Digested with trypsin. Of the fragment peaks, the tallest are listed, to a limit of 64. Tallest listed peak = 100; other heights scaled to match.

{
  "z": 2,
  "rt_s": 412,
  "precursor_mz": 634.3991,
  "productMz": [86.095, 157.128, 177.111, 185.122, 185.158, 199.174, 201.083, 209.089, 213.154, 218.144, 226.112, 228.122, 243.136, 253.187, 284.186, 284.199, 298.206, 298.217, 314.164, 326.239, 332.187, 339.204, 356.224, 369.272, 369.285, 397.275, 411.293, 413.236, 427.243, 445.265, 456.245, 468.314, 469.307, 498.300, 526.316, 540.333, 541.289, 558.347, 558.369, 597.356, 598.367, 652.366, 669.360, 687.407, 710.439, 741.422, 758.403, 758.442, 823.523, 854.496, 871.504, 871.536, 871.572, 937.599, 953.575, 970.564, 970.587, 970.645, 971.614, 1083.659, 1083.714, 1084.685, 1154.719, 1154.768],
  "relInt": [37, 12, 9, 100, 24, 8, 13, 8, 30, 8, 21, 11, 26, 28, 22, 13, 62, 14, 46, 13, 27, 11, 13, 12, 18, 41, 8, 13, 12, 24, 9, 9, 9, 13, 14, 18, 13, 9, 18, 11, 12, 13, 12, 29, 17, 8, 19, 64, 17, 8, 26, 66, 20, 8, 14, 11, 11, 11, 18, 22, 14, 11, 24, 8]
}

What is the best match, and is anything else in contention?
{"IALVLAEILNKA": "confident"}

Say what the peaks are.
  86.095 imm(L/I)
  298.217 b3
  332.187 y3
  369.285 a4
  397.275 b4
  413.236 int. VLAE
  558.369 y5
  687.407 y6
  710.439 b7
  741.422 y7-NH3
  758.442 y7
  823.523 b8
  854.496 y8-NH3
  871.536 y8
  953.575 y9-NH3
  970.587 y9
  1083.659 y10
  1154.719 y11

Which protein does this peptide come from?
L-seryl-tRNA(Sec) selenium transferase (EC518_03640, A0A438XQB1, Helicobacter pylori), residues 173 to 184 (shared; other genes: 1).

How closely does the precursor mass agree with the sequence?
Calculation gives m/z 634.4028, hence an error of -5.9 ppm.

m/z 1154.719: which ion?
Peak at m/z 1154.719, assigned y11: the last 11 residues (ALVLAEILNKA), charge 1+.

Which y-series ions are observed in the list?
y3, y5, y6, y7, y8, y9, y10 and y11.